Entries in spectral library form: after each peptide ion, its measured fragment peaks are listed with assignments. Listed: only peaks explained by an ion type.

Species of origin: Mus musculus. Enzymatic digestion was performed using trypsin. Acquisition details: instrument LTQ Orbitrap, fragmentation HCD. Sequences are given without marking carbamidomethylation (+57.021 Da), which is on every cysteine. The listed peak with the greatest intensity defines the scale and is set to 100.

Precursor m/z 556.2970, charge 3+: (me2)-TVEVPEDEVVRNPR
175.119,24 = y1+
199.106,9 = int PE-CO
201.123,21 = int VE-CO
201.159,8 = a2+
227.101,8 = int PE
229.119,49 = int VE
272.171,16 = y2+
342.129,14 = int PED
370.728,8 = y6++
386.214,10 = y3+
435.251,46 = y7++
492.766,12 = y8++
493.263,12 = y8++ M+1
525.293,9 = y4-NH3+
550.625,7 = parent-NH3+++
597.301,13 = y10-NH3++
605.812,52 = y10++
606.312,56 = y10++ M+1
624.357,16 = y5-NH3+
655.346,33 = y11++
655.849,44 = y11++ M+1
719.864,24 = y12++
720.372,32 = y12++ M+1
769.402,87 = y13++
769.902,100 = y13++ M+1
967.494,15 = y8-NH3+
1096.539,8 = y9-NH3+
1193.590,25 = y10-NH3+
1210.623,14 = y10+
Match confidence: 0.90

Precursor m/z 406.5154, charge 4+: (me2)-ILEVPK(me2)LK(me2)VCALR
114.128,60 = a1+
175.119,17 = y1+
185.128,10 = int AL
215.139,25 = int LE-CO
243.134,29 = int LE
254.186,2 = int PK(me2)
380.915,31 = y9+++
413.937,15 = y10+++
444.280,5 = y7++
494.647,13 = y12+++
519.271,6 = y4+
522.342,11 = y8++
562.356,8 = b5-H2O+
570.868,100 = y9++
618.340,12 = y5+
620.403,26 = y10++
622.466,2 = int PK(me2)LK(me2)V
675.919,6 = y11-H2O++
684.924,20 = y11++
774.467,10 = y6+
887.550,16 = y7+
1043.677,4 = y8+
1140.733,5 = y9+
Match confidence: 0.90